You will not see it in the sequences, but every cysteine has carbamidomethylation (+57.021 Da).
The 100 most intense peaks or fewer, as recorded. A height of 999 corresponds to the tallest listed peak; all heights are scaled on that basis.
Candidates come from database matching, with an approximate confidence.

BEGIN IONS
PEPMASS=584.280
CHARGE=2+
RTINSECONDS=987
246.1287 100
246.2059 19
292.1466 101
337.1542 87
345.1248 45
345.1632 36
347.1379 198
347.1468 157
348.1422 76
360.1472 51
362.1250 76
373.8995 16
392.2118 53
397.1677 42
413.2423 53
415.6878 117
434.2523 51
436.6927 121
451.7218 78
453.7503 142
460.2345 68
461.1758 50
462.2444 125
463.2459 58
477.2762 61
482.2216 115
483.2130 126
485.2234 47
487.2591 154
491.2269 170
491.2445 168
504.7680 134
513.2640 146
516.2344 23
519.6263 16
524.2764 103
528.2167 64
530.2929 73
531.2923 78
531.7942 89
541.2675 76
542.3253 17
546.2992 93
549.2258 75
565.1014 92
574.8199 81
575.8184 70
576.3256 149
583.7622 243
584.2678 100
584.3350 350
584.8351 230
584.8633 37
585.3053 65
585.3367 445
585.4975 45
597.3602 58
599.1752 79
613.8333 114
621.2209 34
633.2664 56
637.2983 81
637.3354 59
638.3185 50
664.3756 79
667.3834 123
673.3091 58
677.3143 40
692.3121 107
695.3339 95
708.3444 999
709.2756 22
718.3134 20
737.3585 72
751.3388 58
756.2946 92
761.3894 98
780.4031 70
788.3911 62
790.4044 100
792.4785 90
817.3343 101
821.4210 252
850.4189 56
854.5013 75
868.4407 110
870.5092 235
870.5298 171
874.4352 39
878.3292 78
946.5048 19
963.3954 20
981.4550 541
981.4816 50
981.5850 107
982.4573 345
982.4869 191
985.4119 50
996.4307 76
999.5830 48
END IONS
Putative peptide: SVCIACQTTK
Reliability: 99%
Calculated monoisotopic mass: 1166.5424 Da
Explained intensity: 27%
Cleavages seen: 5 of 9
Precursor neutral mass: 1166.545 Da
Peak labels:
| m/z | ion |
|---|---|
| 708.3444 | y6 |
| 981.4550 | y8 |
| 982.4573 | y8+i |
| 821.4210 | y7 |
| 347.1379 | b3 |
| 491.2269 | y8^2 |
| 482.2216 | y8-18^2 |
| 637.2983 | y5 |
| 348.1422 | b3+i |
| 460.2345 | y4-17 |
| 477.2762 | y4 |
| 345.1632 | internal CIA |

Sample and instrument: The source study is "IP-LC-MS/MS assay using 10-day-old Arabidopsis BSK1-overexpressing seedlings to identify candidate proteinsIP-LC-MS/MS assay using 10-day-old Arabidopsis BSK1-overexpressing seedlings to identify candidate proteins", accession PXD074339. Species: Arabidopsis thaliana. Sample conditions: material: seedlings; time: 10 days; extract: anti-GFP immunoprecipitation. The proteins underwent trypsin digestion. Spectra from timsTOF Pro, fragmentation method CID.